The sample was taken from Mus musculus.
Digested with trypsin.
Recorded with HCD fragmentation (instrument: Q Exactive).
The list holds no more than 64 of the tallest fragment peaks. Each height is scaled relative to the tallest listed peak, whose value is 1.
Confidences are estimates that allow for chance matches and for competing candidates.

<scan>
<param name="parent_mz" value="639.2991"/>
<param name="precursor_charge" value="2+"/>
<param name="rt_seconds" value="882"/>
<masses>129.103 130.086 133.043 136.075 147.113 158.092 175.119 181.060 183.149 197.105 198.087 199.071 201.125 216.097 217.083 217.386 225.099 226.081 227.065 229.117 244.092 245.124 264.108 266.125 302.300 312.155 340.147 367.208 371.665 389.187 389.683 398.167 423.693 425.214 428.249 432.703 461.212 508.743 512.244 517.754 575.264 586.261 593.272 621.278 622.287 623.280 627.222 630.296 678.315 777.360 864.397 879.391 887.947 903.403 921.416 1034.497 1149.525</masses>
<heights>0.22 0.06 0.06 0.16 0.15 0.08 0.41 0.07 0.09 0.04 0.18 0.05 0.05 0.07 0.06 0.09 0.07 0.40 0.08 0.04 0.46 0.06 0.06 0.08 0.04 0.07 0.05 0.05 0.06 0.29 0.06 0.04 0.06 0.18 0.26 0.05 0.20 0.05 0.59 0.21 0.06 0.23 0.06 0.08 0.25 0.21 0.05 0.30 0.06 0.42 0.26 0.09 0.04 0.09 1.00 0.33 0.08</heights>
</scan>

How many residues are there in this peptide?
11 amino acid residues.

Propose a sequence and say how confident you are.
QDIGSHQSYSR
P(correct): 99%

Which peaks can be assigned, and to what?
- 136.075: imm Y
- 158.092: y1-NH3
- 175.119: y1
- 197.105: int SH-CO
- 201.125: int DI-CO
- 216.097: a2
- 225.099: int SH
- 226.081: b2-H2O
- 227.065: b2-NH3
- 229.117: int DI
- 244.092: b2
- 245.124: y2-NH3
- 266.125: int HQ
- 340.147: b3-NH3
- 389.187: y6²⁺
- 423.693: y7-H2O²⁺
- 425.214: y3
- 432.703: y7²⁺
- 461.212: y8²⁺
- 508.743: y9-H2O²⁺
- 512.244: y4
- 517.754: y9²⁺
- 575.264: y10²⁺
- 622.287: y5-H2O
- 623.280: y5-NH3
- 630.296: parent-H2O²⁺
- 777.360: y6
- 864.397: y7
- 903.403: y8-H2O
- 921.416: y8
- 1034.497: y9
- 1149.525: y10

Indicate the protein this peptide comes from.
Hematopoietic progenitor cell antigen CD34 (Cd34, Q64314), residues 275 to 285.